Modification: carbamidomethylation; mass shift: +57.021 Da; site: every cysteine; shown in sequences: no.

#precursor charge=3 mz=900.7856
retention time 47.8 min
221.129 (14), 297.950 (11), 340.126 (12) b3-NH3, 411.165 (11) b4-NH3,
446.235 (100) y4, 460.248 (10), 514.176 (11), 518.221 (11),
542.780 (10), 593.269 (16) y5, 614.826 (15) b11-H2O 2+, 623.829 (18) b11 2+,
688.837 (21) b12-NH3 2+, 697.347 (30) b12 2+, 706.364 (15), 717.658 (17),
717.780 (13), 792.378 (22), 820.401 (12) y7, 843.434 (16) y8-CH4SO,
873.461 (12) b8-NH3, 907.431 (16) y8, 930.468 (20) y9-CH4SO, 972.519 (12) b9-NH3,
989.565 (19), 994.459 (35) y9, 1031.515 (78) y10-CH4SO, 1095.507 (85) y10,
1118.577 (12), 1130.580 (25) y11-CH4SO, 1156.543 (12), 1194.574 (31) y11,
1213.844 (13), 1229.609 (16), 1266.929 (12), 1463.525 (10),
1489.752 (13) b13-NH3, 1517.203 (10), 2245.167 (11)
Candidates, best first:
1. QNNALLHVVEQM[Oxidation]LVTSSNLM[Oxidation]PSSR (confidence 99%)
Molecular formula: C112H190N34O39S2 | Calculated mass: 2699.3371 Da | Error: -0.8 ppm | Intensity explained: 70% | Protein: Lysosomal alpha-mannosidase (manA, P34098) | Taxon: Dictyostelium discoideum | Order not shown by the fragments: Q1-Q11, N18-L19, P21-R24

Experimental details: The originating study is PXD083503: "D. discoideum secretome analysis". The biological material was derived from Dictyostelium discoideum. Protein cleavage by trypsin. What were the spectra measured on? Q Exactive.